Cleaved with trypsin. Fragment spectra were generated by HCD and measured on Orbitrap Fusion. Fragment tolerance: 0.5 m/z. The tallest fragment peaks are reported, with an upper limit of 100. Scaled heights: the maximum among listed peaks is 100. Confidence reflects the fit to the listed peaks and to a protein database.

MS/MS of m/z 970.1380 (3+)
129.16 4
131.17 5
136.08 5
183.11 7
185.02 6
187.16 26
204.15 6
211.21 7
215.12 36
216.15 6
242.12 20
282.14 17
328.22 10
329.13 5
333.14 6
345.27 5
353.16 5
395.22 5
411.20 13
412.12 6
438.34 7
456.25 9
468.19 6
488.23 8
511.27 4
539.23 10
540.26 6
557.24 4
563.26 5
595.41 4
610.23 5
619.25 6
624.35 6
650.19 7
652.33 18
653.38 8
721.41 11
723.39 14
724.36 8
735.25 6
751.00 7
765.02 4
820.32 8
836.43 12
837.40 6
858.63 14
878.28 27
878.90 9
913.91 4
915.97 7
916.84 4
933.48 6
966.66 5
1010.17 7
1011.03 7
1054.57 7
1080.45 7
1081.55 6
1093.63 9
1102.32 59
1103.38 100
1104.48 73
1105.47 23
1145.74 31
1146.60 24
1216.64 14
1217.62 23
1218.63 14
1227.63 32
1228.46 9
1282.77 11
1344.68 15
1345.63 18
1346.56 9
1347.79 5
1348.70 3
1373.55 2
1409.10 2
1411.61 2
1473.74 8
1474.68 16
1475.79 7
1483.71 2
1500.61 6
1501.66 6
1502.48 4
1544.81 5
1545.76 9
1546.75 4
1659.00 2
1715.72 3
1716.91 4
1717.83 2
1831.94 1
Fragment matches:
204.15: y2 +GK
333.14: y3 +E
563.26: y5 +TE
282.14: y5++
650.19: y6 +S
721.41: y7 +A
820.32: y8 +V
411.20: y8++
933.48: y9 +I
1080.45: y10 +F
1217.62: y11 +H
1500.61: y13 +PW
751.00: y13++
1715.72: y15 +SQ
858.63: y15++
915.97: y16++ +N[Deamidated]
966.66: y17++ +T
1010.17: y18++ +S
1102.32: y20++ +PS
1145.74: y21++ +S
215.12: b2 +TL
328.22: b3 +L
456.25: b4 +Q
619.25: b5 +Y
129.16: y1-H2O
1483.71: y13-NH3
438.34: b4-H2O
187.16: a2 or y2-NH3
136.08: imm. Y
1081.55: y10 13C
1218.63: y11 13C
1501.66: y13 13C
1716.91: y15 13C
ID: TLLQYSPSSTN[Deamidated]SQPWHFIVASTEEGK (prob. 0.70) or TLLQYSPSSTNSQ[Deamidated]PWHFIVASTEEGK (prob. 0.25)